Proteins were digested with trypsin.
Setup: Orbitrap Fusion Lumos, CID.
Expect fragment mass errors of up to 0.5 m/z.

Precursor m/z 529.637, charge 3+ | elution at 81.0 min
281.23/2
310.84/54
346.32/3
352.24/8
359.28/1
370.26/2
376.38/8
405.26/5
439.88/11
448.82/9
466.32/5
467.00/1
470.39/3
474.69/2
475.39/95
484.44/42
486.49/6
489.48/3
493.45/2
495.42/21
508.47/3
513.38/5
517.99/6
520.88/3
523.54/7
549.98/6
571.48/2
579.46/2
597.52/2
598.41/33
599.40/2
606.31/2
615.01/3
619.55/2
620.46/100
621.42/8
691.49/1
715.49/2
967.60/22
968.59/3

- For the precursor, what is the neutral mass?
  Taking the proton mass 1.00728 off the m/z and then multiplying by 3 gives 1585.889 Da.

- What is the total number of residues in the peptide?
  A total of 11 residues.

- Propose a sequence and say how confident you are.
  [+229.1629]-DPGVPNSAPFK[+229.1629] - very high, 99%

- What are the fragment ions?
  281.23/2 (?)
310.84/54 (y3^2)
346.32/3 (y4^2)
352.24/8 (?)
359.28/1 (?)
370.26/2 (?)
376.38/8 (y1)
405.26/5 (b6^2)
439.88/11 (b7-18^2)
448.82/9 (b7^2)
466.32/5 (?)
467.00/1 (?)
470.39/3 (?)
474.69/2 (?)
475.39/95 (b8-18^2)
484.44/42 (b8^2)
486.49/6 (y7-18^2)
489.48/3 (?)
493.45/2 (?)
495.42/21 (y7^2)
508.47/3 (?)
513.38/5 (?)
517.99/6 (?)
520.88/3 (?)
523.54/7 (y2)
549.98/6 (?)
571.48/2 (?)
579.46/2 (?)
597.52/2 (?)
598.41/33 (b4)
599.40/2 (b4 isotope)
606.31/2 (b10^2)
615.01/3 (?)
619.55/2 (?)
620.46/100 (y3)
621.42/8 (y3 isotope)
691.49/1 (y4)
715.49/2 (?)
967.60/22 (b8)
968.59/3 (b8 isotope)

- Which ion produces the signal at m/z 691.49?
  The identity of the m/z 691.49 peak is y4: the last 4 residues (APFK), charge 1+.

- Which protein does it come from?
  Guanine nucleotide-binding protein-like 3 (GNL3, Q9BVP2), residues 47 to 57.

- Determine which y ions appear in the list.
  y1, y2, y3, y4 and y7.